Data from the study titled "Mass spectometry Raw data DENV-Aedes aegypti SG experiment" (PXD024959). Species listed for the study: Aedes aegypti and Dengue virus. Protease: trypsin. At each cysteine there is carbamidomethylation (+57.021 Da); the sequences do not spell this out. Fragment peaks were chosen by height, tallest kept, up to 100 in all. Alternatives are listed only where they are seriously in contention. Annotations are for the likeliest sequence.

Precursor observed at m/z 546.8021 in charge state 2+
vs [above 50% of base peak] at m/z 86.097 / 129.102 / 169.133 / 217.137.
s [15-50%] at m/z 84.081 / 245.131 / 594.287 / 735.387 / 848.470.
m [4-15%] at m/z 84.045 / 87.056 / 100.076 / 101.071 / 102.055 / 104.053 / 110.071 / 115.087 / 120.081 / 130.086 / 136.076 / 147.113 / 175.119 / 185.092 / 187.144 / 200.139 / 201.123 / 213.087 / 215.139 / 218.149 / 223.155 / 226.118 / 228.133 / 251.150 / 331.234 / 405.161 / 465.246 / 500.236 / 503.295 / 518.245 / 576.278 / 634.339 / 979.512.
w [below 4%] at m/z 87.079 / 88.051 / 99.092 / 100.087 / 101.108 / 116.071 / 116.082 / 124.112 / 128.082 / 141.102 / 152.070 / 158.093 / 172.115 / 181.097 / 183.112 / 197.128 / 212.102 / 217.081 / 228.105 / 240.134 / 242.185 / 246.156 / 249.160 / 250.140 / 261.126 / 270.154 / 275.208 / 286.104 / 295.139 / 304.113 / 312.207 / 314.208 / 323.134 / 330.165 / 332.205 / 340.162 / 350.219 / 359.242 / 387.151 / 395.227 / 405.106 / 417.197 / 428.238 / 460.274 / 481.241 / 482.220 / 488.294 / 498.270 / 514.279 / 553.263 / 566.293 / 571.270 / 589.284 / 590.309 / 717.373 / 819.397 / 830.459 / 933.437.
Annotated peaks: 86.097 immonium L/I, 217.137 a2, 129.102 y1-H2O, 848.470 y8, 735.387 y7, 245.131 b2, 84.081 immonium K-NH3, 634.339 y6, 147.113 y1, 979.512 y9, 331.234 y3, 84.045 immonium E-H2O, 130.086 y1-NH3, 200.139 y2-H2O, 215.139 int IT, 104.053 immonium M, 187.144 int IT-CO, 201.123 y2-NH3, 218.149 y2, 102.055 immonium E, 405.161 int TSSE, 314.208 y3-NH3, 830.459 y8-H2O, 330.165 int SEL, 197.128 int IT-H2O, 217.081 int SE, 460.274 y4, 417.197 int SSEL, 304.113 int SSE, 286.104 int SSE-H2O, 717.373 y7-H2O, 101.108 immonium K
Plausible peptides:
1. IMITSSELAK (confidence 99%)
Modifications: none; Elemental formula: C47H85N11O16S; Precursor mass error: +0.0 ppm; Bonds covered: 8 of 9